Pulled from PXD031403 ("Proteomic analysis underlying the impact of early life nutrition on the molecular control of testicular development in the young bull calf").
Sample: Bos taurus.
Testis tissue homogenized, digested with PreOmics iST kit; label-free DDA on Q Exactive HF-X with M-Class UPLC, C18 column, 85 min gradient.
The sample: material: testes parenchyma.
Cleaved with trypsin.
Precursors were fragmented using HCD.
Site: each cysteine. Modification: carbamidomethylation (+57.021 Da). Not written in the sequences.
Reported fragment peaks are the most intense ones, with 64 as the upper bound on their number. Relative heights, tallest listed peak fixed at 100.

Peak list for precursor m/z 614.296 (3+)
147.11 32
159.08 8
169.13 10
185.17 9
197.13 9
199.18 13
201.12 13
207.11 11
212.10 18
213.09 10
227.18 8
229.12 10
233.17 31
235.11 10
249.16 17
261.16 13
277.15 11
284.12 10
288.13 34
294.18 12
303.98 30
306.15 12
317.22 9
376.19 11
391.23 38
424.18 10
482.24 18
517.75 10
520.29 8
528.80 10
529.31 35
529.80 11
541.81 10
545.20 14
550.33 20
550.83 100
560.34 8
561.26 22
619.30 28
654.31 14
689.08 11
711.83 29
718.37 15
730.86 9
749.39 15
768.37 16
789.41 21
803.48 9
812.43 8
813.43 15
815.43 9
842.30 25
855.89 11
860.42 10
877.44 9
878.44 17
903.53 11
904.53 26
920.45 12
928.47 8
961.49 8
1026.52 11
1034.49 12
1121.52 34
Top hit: ASFLDSVSNMAVHGMFK
How sure: high, 99%
Formula: C81H125N21O24S2; Bonds covered: 13 of 16; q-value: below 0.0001
Annotation: 147.11 = y1, 159.08 = b2, 277.15 = y2-NH3, 288.13 = b3-H2O, 294.18 = y2, 306.15 = b3, 376.19 = int. FLD, 482.24 = y4, 517.75 = y9++, 561.26 = y10++, 619.30 = y5, 654.31 = y12++, 711.83 = y13++, 718.37 = y6, 768.37 = y14++, 789.41 = y7, 920.45 = y8, 1034.49 = y9, 1121.52 = y10